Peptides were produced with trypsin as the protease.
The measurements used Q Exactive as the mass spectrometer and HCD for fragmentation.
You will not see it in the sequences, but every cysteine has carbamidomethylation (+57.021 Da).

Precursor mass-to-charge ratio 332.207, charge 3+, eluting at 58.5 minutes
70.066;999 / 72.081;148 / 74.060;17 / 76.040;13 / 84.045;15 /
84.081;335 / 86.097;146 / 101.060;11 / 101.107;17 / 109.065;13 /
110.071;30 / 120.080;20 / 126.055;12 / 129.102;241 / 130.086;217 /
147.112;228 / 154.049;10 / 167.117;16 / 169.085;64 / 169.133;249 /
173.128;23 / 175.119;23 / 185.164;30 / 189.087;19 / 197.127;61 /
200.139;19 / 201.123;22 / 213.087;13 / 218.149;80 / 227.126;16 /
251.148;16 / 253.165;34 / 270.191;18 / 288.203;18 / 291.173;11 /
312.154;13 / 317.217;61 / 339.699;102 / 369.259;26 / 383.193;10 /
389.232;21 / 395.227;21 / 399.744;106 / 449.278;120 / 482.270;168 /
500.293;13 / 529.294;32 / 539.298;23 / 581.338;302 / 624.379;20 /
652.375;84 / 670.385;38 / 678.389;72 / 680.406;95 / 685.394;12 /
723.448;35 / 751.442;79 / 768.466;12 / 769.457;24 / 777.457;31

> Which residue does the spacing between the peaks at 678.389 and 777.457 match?
The match is valine (V): gap 99.068, residue mass 99.068.

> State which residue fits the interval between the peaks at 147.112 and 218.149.
The two peaks differ by 71.037; this matches alanine (A), residue mass 71.037.

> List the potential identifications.
PVIRPDVAK
Estimated confidence: 0.99

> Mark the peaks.
| m/z | ion |
|---|---|
| 70.07 | imm(P) |
| 72.08 | imm(V) |
| 74.06 | y1^2 |
| 84.08 | imm(K-NH3) |
| 86.10 | imm(L/I) |
| 101.11 | imm(K) |
| 129.10 | y1-H2O |
| 130.09 | y1-NH3 |
| 147.11 | y1 |
| 169.13 | a2 |
| 197.13 | b2 |
| 200.14 | y2-H2O |
| 201.12 | y2-NH3 |
| 213.09 | PD internal |
| 218.15 | y2 |
| 270.19 | IR internal |
| 312.15 | PDV internal |
| 317.22 | y3 |
| 339.70 | b6^2 |
| 369.26 | VIR internal |
| 383.19 | PDVA internal |
| 389.23 | b7^2 |
| 399.74 | y7^2 |
| 449.28 | y8^2 |
| 482.27 | IRPD internal |
| 529.29 | y5 |
| 678.39 | b6 |
| 685.39 | y6 |
| 777.46 | b7 |

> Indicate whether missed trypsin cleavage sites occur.
Zero.

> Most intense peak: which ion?
The peak at m/z 70.066 is the ion imm(P), which here means the immonium ion of proline.